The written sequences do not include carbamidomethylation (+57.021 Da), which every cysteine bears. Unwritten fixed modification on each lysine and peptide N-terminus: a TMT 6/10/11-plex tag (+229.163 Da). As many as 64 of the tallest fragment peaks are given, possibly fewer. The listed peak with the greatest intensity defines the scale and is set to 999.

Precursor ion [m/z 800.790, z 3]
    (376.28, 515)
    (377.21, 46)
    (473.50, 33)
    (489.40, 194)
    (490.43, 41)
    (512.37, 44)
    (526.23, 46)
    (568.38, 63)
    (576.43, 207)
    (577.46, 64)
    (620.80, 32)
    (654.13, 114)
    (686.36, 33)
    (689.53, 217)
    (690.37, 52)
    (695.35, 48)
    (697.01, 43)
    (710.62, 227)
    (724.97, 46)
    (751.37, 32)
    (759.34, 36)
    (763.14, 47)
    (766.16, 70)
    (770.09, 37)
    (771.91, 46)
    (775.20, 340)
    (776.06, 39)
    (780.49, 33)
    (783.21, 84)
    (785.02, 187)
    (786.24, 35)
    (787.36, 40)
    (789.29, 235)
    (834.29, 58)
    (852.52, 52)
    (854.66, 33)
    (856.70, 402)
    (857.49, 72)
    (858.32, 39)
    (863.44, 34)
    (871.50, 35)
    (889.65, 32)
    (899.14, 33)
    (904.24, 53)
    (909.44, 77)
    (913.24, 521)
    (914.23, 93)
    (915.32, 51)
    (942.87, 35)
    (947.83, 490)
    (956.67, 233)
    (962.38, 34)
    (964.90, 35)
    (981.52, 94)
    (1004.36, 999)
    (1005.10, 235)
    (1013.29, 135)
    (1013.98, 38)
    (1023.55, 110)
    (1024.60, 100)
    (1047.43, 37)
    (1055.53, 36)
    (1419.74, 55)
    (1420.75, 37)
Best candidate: GPLANLNNPEGLEYLSIK, probability 99%
Modified residues: only the fixed ones | Chemical formula: C103[13C]8H180N24[15N]2O32 | Calculated mass: 2399.3466 Da | Cleavages seen: 10 of 17 | Protein match: Isoform 1 of Sodium/bile acid cotransporter 7 (SLC10A7, Q0GE19-1) | Species: Homo sapiens | Order taken from the database: G1-A4, N5-N7, P9-G11
Annotated peaks: 376.28: y(1) | 377.21: y(1) iso1 | 489.40: y(2) | 490.43: y(2) iso1 | 568.38: b(4) | 576.43: y(3) | 577.46: y(3) iso1 | 654.13: b(11)²⁺ | 689.53: y(4) or y(10)²⁺ | 710.62: b(12)²⁺ | 775.20: b(13)²⁺ | 852.52: y(5) | 856.70: b(14)²⁺ | 909.44: b(7) | 913.24: b(15)²⁺ | 947.83: b(16)-H2O²⁺ | 956.67: b(16)²⁺ | 981.52: y(6) | 1004.36: b(17)-H2O²⁺ | 1013.29: b(17)²⁺ | 1023.55: b(8) | 1419.74: b(12) | 1420.75: b(12) iso1

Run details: The biological material was derived from Homo sapiens. Recorded for this sample: fraction: 18. Peptides were generated by digestion with trypsin. MS instrument: Orbitrap Fusion Lumos | fragmentation: CID. The fragment scans are low resolution (about ±0.5 m/z).